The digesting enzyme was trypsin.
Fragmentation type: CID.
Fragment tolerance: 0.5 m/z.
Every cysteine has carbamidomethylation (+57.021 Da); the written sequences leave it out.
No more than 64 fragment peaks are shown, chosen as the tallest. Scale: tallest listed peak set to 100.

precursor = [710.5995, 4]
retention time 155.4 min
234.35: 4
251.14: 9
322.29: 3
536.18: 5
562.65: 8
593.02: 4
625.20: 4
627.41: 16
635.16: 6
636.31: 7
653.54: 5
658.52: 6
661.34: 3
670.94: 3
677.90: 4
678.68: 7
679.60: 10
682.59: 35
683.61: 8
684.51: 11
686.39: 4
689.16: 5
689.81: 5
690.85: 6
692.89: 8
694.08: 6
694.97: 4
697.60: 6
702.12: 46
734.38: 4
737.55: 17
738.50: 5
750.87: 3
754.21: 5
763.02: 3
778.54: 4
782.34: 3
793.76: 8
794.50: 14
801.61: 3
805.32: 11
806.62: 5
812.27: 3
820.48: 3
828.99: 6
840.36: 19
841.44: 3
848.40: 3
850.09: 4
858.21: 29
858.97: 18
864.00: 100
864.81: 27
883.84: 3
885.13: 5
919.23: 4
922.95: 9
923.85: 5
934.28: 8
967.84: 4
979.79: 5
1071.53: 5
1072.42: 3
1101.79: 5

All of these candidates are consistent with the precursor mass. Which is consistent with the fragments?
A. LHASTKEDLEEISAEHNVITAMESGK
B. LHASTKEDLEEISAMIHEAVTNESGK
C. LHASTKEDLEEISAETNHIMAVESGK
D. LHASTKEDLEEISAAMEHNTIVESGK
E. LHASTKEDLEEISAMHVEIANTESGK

Which one? B, LHASTKEDLEEISAMIHEAVTNESGK. b and y ion matches: 20 for A, 28 for B, 20 for C, 19 for D and 21 for E.

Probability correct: 0.99
Fragment assignments: 251.14 = b2; 322.29 = b3; 627.41 = b11^2; 635.16 = y6; 734.38 = y7; 737.55 = y14^2; 763.02 = b14^2; 793.76 = y15^2; 805.32 = y8; 840.36 = y23^3; 864.00 = y24^3; 922.95 = y17^2; 934.28 = y9; 1071.53 = y10; 1072.42 = y10+i